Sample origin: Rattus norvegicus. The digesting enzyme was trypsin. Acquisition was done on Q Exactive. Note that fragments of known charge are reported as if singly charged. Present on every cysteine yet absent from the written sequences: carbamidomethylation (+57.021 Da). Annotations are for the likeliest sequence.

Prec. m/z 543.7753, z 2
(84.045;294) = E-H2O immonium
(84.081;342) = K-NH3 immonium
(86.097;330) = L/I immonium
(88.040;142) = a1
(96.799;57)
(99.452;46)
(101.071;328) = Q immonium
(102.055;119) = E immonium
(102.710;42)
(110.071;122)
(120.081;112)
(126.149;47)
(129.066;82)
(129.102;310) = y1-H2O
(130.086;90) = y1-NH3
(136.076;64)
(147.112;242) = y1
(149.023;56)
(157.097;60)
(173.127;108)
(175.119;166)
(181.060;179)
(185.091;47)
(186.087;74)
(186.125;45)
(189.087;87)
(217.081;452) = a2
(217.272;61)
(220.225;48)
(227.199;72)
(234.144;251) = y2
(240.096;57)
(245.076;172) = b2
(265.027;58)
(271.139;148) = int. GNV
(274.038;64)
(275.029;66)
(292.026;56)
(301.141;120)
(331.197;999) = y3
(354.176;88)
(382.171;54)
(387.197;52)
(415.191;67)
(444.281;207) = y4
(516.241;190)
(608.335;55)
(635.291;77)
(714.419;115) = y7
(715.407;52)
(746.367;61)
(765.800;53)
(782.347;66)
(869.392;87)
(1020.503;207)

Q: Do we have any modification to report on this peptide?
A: No.

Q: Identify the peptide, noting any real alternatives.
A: DEQGNVLPSK
Match confidence: confident
Could also be: none close

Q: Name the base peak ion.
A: At m/z 331.197: y3, corresponding to the last 3 residues (PSK), charge 1+.

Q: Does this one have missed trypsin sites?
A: Count: 0.

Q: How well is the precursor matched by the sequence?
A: Error in ppm: +0.7 (calculated m/z 543.7749).

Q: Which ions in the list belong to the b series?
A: b2.